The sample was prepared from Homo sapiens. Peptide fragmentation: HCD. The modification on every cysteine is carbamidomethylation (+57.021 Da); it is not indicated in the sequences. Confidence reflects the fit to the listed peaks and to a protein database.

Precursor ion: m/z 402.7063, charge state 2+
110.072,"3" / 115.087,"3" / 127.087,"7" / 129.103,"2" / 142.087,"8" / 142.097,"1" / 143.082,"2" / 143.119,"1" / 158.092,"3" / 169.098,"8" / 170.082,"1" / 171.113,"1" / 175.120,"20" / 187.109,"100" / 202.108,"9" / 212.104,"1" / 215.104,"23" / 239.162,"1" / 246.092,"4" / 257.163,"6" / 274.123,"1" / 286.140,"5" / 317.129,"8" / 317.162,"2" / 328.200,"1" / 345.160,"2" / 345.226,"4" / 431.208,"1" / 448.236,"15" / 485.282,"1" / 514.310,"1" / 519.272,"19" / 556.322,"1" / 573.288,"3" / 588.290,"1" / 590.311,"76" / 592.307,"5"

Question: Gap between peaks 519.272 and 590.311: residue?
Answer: The step is 71.039; alanine (A) has residue mass 71.037 and matches it.

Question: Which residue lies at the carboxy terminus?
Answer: R = arginine.

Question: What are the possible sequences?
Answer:
1. VDAAMAAR | 95%

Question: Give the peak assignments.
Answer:
internal AA-CO 115.087
internal AA 143.082
y(1)-NH3 158.092
y(1) 175.120
a(2) 187.109
b(2) 215.104
internal AAM 274.123
b(3) 286.140
internal AAMA 345.160
y(4)-NH3 431.208
y(4) 448.236
y(5) 519.272
y(6)-NH3 573.288
y(6) 590.311

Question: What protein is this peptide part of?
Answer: Heterogeneous nuclear ribonucleoproteins A2/B1 (HNRNPA2B1, P22626), residues 75 to 82.